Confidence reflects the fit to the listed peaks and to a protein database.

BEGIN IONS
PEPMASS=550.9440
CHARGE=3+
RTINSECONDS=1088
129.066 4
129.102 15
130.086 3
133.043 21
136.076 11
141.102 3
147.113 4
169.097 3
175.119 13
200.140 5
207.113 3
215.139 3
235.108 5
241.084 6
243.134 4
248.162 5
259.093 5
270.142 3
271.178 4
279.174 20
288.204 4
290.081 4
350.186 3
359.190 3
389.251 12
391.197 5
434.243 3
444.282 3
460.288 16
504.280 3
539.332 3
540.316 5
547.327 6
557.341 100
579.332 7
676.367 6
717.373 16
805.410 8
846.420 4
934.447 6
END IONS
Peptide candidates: {"AKAYLEEEC[Carbamidomethyl]PATLR": 0.99}
PTMs: carbamidomethylation on C9; Chemical formula: C71H115N19O24S; Calculated mass: 1649.8083 Da; Protein: Zinc-alpha-2-glycoprotein (AZGP1, P25311); Observed mass: 1649.810 Da; Residues the ladder does not order: A1-K2
Explained peaks: [(557.341, "y5"), (133.043, "C(cam) immonium"), (279.174, "y5²⁺"), (717.373, "y6"), (460.288, "y4"), (175.119, "y1"), (389.251, "y3"), (136.076, "Y immonium"), (805.410, "b7"), (241.084, "internal-EE-H2O"), (934.447, "b8"), (676.367, "b6"), (547.327, "b5"), (200.140, "b2"), (259.093, "internal-EE"), (540.316, "y5-NH3"), (235.108, "internal-AY"), (846.420, "y7"), (243.134, "internal-LE"), (288.204, "y2"), (290.081, "internal-EC[Carbamidomethyl]"), (271.178, "b3"), (434.243, "b4"), (359.190, "y6²⁺"), (350.186, "y6-H2O²⁺"), (215.139, "internal-TL"), (169.097, "internal-PA"), (207.113, "internal-AY-CO"), (539.332, "y5-H2O"), (141.102, "internal-PA-CO")]

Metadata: Origin (species): Homo sapiens. Serum proteomes were profiled longitudinally in mother-infant dyads with HLA-conferred type 1 diabetes susceptibility, where infants were weaned to extensively hydrolyzed or regular infant formula. Maternal samples were taken in pregnancy, at delivery and postpartum, and infant samples from cord blood onward, to study feeding effects, dyad correlations and perinatal and age-related changes. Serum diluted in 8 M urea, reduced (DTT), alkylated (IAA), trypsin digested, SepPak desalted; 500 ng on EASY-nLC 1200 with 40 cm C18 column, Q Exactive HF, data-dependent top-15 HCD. Sample conditions: material: serum; clinical group: HLA-conferred type 1 diabetes risk; time: time of delivery. The proteins were cleaved with trypsin. Instrument and fragmentation method: Q Exactive HF, HCD.